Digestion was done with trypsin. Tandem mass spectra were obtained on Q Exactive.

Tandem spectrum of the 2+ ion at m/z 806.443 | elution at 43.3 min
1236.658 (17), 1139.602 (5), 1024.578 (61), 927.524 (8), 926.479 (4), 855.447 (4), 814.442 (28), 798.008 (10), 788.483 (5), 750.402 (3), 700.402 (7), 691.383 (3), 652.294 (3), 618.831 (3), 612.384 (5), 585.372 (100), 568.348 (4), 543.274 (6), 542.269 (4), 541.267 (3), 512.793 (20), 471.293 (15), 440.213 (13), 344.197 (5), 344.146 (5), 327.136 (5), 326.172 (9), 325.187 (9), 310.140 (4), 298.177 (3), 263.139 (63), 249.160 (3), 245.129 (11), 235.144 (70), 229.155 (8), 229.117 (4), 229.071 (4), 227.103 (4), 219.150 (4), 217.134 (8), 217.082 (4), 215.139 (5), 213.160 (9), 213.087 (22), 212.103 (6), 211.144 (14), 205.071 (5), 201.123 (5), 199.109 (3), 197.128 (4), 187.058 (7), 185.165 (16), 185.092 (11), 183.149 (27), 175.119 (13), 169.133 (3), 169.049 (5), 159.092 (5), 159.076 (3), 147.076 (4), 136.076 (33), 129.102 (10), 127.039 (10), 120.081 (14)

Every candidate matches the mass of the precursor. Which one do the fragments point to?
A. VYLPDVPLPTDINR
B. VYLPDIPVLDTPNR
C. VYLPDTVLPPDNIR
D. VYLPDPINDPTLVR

Select D (VYLPDPINDPTLVR). Matched b and y ion counts: 7 for A, 8 for B, 7 for C and 11 for D.

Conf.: near certain
Peak identities: y1+ (175.119), y5+ (585.372), y6+ (700.402), y7+ (814.442), y8+ (927.524), y9+ (1024.578), y9++ (512.793), y10+ (1139.602), y11+ (1236.658), y11++ (618.831), b2+ (263.139), y4-NH3+ (471.293), y5-NH3+ (568.348), b2-H2O+ (245.129), a2+ (235.144), internal LP-CO (183.149), internal PD-CO (185.092), internal LV-CO (185.165), internal TL-H2O (197.128), internal PT (199.109), internal LP (211.144), internal PD (213.087), internal LV (213.160), internal TL (215.139), internal PDP (310.140), internal PIN (325.187), internal LPD (326.172), internal DPIN (440.213), internal PDPIND (652.294), imm Y (136.076)